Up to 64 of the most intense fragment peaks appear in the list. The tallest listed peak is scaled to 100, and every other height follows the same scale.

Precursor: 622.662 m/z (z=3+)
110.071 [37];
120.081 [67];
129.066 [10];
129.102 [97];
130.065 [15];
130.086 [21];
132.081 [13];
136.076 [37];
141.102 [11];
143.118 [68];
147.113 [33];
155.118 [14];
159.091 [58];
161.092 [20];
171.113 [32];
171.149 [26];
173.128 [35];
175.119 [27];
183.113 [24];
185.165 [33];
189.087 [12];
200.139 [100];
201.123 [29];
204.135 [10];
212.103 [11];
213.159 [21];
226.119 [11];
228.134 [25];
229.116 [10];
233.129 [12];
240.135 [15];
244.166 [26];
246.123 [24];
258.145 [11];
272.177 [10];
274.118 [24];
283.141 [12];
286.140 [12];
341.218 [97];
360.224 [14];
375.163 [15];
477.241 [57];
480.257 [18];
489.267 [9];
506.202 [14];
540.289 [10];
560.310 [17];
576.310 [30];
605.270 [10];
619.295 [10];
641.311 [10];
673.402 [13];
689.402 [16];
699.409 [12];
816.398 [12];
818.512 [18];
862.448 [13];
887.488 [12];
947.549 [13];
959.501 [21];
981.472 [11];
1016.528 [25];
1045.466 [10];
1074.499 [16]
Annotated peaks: 147.11: y1+; 818.51: y7+; 947.55: y8+; 189.09: b2+; 129.10: y1-H2O+; 130.09: y1-NH3+; 161.09: a2+
Ranked matches:
#1 TSQVTSSDLESTLEKLK - high
Modifications: none
Formula: C78H136N20O32
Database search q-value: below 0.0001
From protein: Leucine-rich PPR motif-containing protein, mitochondrial (Lrpprc, Q6PB66)
Measured neutral mass: 1864.964 Da
Order not fixed by the main ion series: T1-S2, Q3-L9, S11-L16

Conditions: Source organism: Mus musculus. Peptides were generated by digestion with trypsin. Fragmentation: HCD; instrument: Orbitrap Exploris 480.